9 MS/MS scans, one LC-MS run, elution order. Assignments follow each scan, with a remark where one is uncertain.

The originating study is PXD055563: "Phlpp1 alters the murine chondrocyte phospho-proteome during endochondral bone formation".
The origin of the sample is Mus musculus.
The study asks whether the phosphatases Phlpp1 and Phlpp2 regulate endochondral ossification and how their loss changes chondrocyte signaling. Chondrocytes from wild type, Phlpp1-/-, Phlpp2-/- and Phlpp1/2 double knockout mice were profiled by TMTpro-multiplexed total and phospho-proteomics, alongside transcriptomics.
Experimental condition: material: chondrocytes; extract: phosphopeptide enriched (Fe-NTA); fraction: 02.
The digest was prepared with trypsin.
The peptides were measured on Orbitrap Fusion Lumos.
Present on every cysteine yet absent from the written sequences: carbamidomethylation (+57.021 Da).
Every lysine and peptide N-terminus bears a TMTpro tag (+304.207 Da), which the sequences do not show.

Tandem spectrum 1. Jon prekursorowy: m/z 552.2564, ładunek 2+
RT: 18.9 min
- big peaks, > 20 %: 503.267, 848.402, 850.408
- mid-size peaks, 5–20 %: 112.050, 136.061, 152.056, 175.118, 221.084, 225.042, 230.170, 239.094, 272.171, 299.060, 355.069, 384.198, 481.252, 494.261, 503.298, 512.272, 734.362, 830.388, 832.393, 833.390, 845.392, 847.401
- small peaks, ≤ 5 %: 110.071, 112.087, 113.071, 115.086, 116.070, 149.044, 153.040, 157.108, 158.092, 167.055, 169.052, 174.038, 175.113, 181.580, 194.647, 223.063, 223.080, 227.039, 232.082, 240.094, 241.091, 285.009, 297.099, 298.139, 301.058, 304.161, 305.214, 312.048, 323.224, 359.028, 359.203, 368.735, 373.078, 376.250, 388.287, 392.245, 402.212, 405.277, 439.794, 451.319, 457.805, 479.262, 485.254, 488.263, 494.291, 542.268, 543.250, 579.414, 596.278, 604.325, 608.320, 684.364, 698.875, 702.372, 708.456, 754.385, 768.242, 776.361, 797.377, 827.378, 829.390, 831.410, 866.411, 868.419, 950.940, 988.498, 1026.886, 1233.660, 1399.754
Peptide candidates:
#1 SESGS(ph)PR	fairly high
Backbone bonds with an ion: 4 of 6; Precursor neutral mass: 1102.498 Da
Peak identities: imm(R-NH3) (112.09), y1-H2O (157.11), y1-NH3 (158.09), y1 (175.12), y2 (272.17), whole tag (305.21), b1 (392.25), y5-H3PO4 (485.25), prec-H3PO4^2+ (503.27), prec-H2O^2+ (543.25), b3 (608.32), b5-H3PO4 (734.36), b6-H3PO4 (831.41)

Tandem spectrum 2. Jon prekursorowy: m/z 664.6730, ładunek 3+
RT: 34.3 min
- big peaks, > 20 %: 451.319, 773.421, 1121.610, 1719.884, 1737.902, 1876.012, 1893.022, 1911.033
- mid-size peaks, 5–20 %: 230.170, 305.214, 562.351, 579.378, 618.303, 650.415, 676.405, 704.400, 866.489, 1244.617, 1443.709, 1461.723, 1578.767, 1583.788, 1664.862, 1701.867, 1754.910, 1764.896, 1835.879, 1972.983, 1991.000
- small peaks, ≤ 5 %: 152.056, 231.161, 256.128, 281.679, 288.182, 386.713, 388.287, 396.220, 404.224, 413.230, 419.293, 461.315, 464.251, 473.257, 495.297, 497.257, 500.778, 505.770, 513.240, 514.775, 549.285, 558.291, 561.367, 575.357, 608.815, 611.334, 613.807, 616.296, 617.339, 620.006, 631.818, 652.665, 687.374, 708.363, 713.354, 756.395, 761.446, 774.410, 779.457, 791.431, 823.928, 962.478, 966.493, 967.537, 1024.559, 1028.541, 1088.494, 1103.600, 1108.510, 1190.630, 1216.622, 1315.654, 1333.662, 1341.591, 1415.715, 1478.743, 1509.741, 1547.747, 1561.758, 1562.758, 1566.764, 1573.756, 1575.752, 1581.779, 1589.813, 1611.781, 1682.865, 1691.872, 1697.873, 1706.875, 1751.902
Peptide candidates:
#1 RNES(ph)PGTSEAQK	high
Backbone bonds with an ion: 11 of 11; Precursor neutral mass: 1990.997 Da
Peak identities: b1^2+ (231.16), internal-PGT (256.13), y2-NH3^2+ (281.68), b2^2+ (288.18), whole tag (305.21), y1 (451.32), b1 (461.32), b6-H3PO4^2+ (464.25), b6^2+ (513.24), b7-H3PO4^2+ (514.78), b8-H3PO4^2+ (558.29), y2-H2O (561.37), y2-NH3 (562.35), b2 (575.36), y2 (579.38), y3 (650.42), a3 (676.41), b3-NH3 (687.37), b3 (704.40), y4-H2O (761.45), b4-H3PO4 (773.42), y4 (779.46), y5 (866.49), y6 (967.54), y7 (1024.56), b7-H3PO4 (1028.54), y8-H2O (1103.60), b7-H2O (1108.51), y8 (1121.61), y9-H3PO4 (1190.63), b9-H3PO4 (1244.62), b10-H3PO4 (1315.65), b11-H3PO4 (1443.71)

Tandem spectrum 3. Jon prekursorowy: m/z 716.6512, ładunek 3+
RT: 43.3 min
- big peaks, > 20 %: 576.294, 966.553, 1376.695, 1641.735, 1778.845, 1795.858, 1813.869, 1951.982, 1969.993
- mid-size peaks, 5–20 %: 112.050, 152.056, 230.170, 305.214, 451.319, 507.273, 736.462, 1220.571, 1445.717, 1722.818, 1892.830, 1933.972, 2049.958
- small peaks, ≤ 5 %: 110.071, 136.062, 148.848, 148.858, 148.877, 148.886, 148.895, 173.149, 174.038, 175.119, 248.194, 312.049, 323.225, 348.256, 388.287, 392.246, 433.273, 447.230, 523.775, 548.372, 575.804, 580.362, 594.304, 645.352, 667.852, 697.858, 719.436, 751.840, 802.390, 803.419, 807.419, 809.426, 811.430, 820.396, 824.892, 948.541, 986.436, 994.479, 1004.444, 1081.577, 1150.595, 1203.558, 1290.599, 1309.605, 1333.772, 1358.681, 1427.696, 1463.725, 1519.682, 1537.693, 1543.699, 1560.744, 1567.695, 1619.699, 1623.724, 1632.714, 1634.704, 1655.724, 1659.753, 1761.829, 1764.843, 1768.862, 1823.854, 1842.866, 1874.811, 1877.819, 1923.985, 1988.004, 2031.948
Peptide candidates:
#1 SDS(ph)PES(ph)DTEREK	high
Backbone bonds with an ion: 7 of 11; Precursor neutral mass: 2146.932 Da
Peak identities: whole tag (305.21), b1 (392.25), y1 (451.32), b2 (507.27), y7-H3PO4^2+ (575.80), b3-H3PO4 (576.29), y2 (580.36), y3-NH3 (719.44), y3 (736.46), b5-H3PO4 (802.39), y5-H2O (948.54), y5 (966.55), y6 (1081.58), y7-H3PO4 (1150.60), y9-H3PO4 (1376.70), y10-H3PO4 (1543.70)

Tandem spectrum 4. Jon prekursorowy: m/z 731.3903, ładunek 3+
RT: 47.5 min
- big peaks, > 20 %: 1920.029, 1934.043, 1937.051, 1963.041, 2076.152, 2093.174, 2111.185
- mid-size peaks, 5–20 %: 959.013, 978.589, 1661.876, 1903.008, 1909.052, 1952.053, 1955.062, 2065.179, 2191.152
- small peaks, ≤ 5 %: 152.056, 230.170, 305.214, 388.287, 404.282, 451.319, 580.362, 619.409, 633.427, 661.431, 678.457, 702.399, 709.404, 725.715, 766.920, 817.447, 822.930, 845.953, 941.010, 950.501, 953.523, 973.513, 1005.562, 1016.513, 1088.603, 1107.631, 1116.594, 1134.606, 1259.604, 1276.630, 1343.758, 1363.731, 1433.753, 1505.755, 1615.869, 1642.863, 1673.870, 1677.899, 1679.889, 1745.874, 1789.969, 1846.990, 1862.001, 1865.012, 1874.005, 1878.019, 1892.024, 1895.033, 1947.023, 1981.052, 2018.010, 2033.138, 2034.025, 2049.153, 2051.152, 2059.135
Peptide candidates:
#1 VTRS(ph)QEELREEK	fairly high
Backbone bonds with an ion: 7 of 11; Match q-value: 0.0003; Precursor neutral mass: 2191.149 Da
Peak identities: whole tag (305.21), b1 (404.28), y1 (451.32), y2 (580.36), b3 (661.43), y3 (709.40), prec-NH3^3+ (725.72), y11-H3PO4^2+ (845.95), y5 (978.59), y6 (1107.63), b7-H3PO4 (1116.59), y9-H3PO4 (1433.75)

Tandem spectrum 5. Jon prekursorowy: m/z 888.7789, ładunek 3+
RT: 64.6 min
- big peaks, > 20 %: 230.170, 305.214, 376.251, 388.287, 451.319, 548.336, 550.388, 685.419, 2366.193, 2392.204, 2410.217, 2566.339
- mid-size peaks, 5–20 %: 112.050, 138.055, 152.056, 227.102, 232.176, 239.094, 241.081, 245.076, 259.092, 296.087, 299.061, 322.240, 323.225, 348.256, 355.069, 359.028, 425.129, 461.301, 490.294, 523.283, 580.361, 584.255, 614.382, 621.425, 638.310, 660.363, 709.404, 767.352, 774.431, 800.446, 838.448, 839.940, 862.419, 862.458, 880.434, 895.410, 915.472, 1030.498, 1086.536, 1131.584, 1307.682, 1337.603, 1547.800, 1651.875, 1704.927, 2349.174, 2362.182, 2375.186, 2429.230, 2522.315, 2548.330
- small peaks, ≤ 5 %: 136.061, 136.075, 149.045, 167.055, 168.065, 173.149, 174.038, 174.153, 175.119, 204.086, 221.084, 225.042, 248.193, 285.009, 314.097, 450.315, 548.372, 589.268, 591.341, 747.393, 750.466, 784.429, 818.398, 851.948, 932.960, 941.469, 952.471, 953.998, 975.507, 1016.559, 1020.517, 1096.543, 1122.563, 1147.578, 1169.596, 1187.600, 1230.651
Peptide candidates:
#1 ANTS(ph)SDLEKDDDAYK	fairly high
#2 ANTSS(ph)DLEKDDDAYK	very low
The peaks do not settle the modification site.
Backbone bonds with an ion: 11 of 14; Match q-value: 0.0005; Precursor neutral mass: 2663.315 Da
Peak identities, assuming the first: imm(Y) (136.08), whole tag (305.21), a1 (348.26), b1 (376.25), y1 (451.32), b2 (490.29), b3 (591.34), y2 (614.38), b4-H3PO4 (660.36), y3 (685.42), b5-H3PO4 (747.39), y4 (800.45), b6-H3PO4 (862.42), y5 (915.47), b12-H3PO4^2+ (941.47), y11^2+ (954.00), b7-H3PO4 (975.51), y6 (1030.50), b10-H3PO4 (1651.88), y9 (1704.93)

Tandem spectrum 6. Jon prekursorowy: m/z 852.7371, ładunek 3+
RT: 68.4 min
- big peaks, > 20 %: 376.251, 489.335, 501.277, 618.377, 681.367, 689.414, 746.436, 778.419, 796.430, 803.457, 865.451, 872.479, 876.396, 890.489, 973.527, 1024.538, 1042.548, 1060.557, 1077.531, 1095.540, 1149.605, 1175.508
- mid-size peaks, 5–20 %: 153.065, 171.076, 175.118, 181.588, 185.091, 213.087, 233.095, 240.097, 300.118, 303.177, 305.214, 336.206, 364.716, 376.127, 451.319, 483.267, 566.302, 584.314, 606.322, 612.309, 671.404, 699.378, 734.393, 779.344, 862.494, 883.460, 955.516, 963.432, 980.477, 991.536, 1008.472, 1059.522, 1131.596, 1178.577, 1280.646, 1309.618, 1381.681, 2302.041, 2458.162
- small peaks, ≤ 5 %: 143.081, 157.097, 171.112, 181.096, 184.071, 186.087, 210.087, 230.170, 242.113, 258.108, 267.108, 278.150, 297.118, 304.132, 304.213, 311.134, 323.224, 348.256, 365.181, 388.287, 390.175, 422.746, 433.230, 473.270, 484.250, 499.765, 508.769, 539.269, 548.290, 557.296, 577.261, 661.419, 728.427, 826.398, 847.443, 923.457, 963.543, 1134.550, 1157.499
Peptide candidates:
#1 ALEAGGSTSAMTPDSPPT(ph)PTQR	high
Backbone bonds with an ion: 17 of 21; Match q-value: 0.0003; Precursor neutral mass: 2555.189 Da
Peak identities: internal-SP-CO (157.10), y1 (175.12), internal-SP (185.09), internal-AGG (186.09), internal-PD (213.09), internal-MT (233.10), internal-EAG-H2O (240.10), internal-EAG (258.11), internal-PDS (300.12), y2 (303.18), internal-AMT (304.13), whole tag (305.21), a1 (348.26), internal-PPT(ph) (376.13), b1 (376.25), y6^2+ (390.18), y8-H3PO4^2+ (433.23), y4-H2O (483.27), y4-NH3 (484.25), b2 (489.34), y4 (501.28), y10-H3PO4^2+ (539.27), y5-H3PO4 (584.31), b3 (618.38), a4 (661.42), b4-H2O (671.40), y6-H3PO4 (681.37), b4 (689.41), b5-H2O (728.43), b5 (746.44), y7-H3PO4 (778.42), y6 (779.34), b6 (803.46), a7 (862.49), y8-H3PO4 (865.45), b7-H2O (872.48), y7 (876.40), b7 (890.49), y8 (963.43), a8 (963.54), b8-H2O (973.53), y9-H3PO4 (980.48), b8 (991.54), b9-H2O (1060.56), y10-H3PO4 (1077.53), b10-H2O (1131.60), b10 (1149.61), y10-H2O (1157.50), y10 (1175.51), y11-H3PO4 (1178.58), b11 (1280.65), y12-H3PO4 (1309.62), b12 (1381.68)

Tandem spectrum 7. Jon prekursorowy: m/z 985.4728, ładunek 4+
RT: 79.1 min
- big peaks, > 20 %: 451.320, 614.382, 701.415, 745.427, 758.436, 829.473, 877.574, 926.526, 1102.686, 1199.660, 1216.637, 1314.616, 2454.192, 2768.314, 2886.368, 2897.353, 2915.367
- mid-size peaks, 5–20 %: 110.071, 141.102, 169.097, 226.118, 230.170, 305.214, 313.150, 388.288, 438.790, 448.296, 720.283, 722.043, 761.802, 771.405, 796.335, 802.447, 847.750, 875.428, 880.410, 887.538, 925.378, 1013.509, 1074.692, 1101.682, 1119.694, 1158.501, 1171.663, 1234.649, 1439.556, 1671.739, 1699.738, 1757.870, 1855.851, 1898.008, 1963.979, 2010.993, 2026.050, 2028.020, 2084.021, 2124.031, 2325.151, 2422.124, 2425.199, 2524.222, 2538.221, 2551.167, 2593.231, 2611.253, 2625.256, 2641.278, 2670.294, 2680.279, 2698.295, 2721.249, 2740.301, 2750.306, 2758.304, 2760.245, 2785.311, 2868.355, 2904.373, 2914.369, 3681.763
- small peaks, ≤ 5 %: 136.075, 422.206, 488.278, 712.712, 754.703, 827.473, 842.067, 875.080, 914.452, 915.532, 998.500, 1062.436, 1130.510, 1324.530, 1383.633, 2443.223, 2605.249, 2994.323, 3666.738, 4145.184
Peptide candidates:
#1 TRNS(ph)GIWDSPELDRNPAEEASSSEPAGSYK	low
#2 T(ph)RNSGIWDSPELDRNPAEEASSSEPAGSYK	low
The peaks do not settle the modification site.
Precursor neutral mass: 3937.862 Da
Peak identities, assuming the first: imm(Y) (136.08), internal-PA-CO (141.10), internal-PA (169.10), internal-PAG (226.12), whole tag (305.21), internal-PAGS (313.15), b4^2+ (422.21), y1 (451.32), y2 (614.38), y3 (701.42), b4-H3PO4 (745.43), y4 (758.44), b5-H3PO4 (802.45), y5 (829.47), b20^3+ (875.08), b6-H3PO4 (915.53), y6 (926.53), b6 (1013.51), b8-H3PO4 (1216.64), b8 (1314.62), b9-H2O (1383.63), b13-H3PO4 (1757.87), b13 (1855.85), b15-H3PO4 (2028.02), y17 (2084.02), b18-H3PO4 (2325.15), b19-H3PO4 (2454.19), y21 (2538.22), y22 (2625.26), y23 (2740.30), b24-H3PO4 (2915.37)

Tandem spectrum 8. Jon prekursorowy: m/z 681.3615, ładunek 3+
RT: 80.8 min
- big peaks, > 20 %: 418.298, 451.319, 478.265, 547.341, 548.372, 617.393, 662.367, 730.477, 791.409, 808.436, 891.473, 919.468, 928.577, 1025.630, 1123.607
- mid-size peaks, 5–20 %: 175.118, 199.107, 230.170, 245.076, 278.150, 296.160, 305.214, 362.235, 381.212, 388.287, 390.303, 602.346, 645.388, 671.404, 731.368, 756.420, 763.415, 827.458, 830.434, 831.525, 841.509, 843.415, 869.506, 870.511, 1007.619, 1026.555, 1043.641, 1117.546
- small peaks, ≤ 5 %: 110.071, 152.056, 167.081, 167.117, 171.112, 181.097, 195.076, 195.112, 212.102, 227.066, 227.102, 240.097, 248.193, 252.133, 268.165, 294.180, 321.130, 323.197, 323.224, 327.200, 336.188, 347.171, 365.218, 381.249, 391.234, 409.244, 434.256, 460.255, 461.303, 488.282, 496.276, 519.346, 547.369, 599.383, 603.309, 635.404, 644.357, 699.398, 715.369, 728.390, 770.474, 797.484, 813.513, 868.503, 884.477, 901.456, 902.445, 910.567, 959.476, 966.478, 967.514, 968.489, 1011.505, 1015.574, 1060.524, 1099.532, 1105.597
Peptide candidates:
#1 LEDEQPPTLS(ph)PK	high
Backbone bonds with an ion: 9 of 11; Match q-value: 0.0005; Precursor neutral mass: 2041.063 Da
Peak identities: internal-PP-CO (167.12), internal-PT-CO (171.11), internal-PT-H2O (181.10), internal-PP (195.11), internal-PT (199.11), internal-ED-H2O (227.07), internal-ED (245.08), internal-PPT-H2O (278.15), internal-PPT (296.16), whole tag (305.21), a1 (390.30), internal-PPTL (409.24), b1 (418.30), y1 (451.32), a2 (519.35), b2 (547.34), y2 (548.37), y3-H3PO4 (617.39), b3-H2O (644.36), b3 (662.37), y3 (715.37), y4-H3PO4 (730.48), a4 (763.42), b4 (791.41), y5-H3PO4 (831.53), a5 (891.47), b5-H2O (901.46), b5-NH3 (902.45), b5 (919.47), y6-H3PO4 (928.58), y7-H3PO4 (1025.63), y6 (1026.56), y7-H2O (1105.60), y7 (1123.61)

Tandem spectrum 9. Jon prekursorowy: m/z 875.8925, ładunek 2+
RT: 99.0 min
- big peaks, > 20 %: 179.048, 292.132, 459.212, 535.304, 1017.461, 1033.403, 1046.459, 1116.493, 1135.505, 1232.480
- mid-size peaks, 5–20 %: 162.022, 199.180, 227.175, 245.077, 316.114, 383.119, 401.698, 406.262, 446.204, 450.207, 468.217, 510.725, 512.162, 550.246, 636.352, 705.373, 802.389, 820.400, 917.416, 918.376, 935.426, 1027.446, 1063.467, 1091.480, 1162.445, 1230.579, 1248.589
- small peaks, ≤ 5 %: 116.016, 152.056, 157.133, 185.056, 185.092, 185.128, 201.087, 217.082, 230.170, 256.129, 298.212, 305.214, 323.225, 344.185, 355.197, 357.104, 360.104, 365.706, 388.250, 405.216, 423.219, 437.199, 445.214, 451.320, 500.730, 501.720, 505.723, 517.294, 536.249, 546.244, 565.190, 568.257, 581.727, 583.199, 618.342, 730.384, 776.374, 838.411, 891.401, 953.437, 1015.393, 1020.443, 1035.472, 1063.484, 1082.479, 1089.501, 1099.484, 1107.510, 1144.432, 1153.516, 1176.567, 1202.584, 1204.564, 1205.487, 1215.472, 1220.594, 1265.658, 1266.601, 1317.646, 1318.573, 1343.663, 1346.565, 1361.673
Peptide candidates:
#1 TETS(ph)DDEALLLC	high
Backbone bonds with an ion: 9 of 11; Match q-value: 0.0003; Precursor neutral mass: 1749.770 Da
Peak identities: y1 (179.05), y2 (292.13), internal-ALL (298.21), whole tag (305.21), internal-DEA (316.11), internal-DDE (360.10), y3 (405.22), b1 (406.26), b2-H2O (517.29), b2 (535.30), b3-H2O (618.34), b3 (636.35), b4-H3PO4 (705.37), b5-H3PO4 (820.40), b5 (918.38), b6-H3PO4 (935.43), b6-H2O (1015.39), y9-H3PO4 (1017.46), b6 (1033.40), b8-H3PO4 (1135.51), b7-H2O (1144.43), b7 (1162.45), b8-H2O (1215.47), b9-H3PO4 (1248.59), a9 (1318.57), b9 (1346.57), b10-H3PO4 (1361.67)